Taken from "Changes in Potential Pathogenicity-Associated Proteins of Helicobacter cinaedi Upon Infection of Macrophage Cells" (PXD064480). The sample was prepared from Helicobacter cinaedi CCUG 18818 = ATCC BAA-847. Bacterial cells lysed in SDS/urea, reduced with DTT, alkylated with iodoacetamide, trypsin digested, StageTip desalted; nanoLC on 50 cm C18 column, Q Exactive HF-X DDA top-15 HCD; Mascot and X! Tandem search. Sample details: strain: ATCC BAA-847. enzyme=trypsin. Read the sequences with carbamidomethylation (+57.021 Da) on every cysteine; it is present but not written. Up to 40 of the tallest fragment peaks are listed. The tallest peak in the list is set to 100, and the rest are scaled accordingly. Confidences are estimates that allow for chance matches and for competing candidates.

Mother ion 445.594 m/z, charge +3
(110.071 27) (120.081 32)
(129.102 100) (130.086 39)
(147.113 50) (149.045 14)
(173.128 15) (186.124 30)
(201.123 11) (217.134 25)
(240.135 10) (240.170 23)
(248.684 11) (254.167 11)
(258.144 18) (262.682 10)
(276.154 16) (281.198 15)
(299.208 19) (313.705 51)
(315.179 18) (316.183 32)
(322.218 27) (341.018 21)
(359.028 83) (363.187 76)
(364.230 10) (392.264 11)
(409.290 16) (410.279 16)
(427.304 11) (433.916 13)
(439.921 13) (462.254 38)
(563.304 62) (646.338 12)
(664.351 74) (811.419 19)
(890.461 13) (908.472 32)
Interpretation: KGKLPFTTVSEK
Confidence: high, 99%
Mods: none
Calculated monoisotopic mass: 1333.7606 Da
Explained intensity: 65%
Bonds covered: 9 of 11
Species: Helicobacter cinaedi
Precursor neutral mass: 1333.760 Da
Order not fixed by the main ion series: K1-G2, K3-L4
Ion assignments: 120.081 immonium F, 129.102 y1-18, 130.086 y1-17, 147.113 y1, 173.128 internal TV-28, 186.124 b2, 201.123 internal TV, 254.167 b5-17^2+, 258.144 y2-18, 262.682 b5^2+, 276.154 y2, 299.208 internal GKL, 363.187 y3, 409.290 b4-18, 410.279 b4-17, 427.304 b4, 439.921 precursor-17^3+, 462.254 y4, 563.304 y5, 646.338 y6-18, 664.351 y6, 811.419 y7, 890.461 y8-18, 908.472 y8